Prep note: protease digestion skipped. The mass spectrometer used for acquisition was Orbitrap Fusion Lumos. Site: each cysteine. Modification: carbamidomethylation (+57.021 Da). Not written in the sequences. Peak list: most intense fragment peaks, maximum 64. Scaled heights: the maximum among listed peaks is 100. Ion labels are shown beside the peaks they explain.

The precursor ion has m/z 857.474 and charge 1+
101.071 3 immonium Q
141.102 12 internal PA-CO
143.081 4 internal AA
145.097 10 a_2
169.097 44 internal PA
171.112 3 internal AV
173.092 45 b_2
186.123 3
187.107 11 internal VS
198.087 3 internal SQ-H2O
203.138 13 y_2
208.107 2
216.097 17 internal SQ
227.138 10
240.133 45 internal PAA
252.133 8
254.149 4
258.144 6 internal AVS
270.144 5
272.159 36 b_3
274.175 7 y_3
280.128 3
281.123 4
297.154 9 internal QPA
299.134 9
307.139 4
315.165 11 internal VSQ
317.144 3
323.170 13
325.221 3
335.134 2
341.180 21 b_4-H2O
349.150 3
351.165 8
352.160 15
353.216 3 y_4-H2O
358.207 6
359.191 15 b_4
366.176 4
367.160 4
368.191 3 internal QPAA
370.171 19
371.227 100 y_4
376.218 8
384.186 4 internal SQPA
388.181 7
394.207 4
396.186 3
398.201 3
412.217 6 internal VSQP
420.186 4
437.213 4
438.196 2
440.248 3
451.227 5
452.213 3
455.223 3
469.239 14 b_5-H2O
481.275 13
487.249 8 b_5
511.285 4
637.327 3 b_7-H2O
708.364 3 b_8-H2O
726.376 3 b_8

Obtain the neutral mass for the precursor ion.
The expression (m/z − 1.00728) × 1 evaluates to 856.467 Da.

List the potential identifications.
{"TAVSQPAAL": "99%"}

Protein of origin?
Cell division cycle and apoptosis regulator protein 1 (CCAR1, Q8IX12, Homo sapiens), residues 19 to 27.

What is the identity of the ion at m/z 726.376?
The annotation at m/z 726.376 is b_8, which stands for the first 8 residues (TAVSQPAA), charge 1+.

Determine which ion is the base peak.
At m/z 371.227: y_4, corresponding to the last 4 residues (PAAL), charge 1+.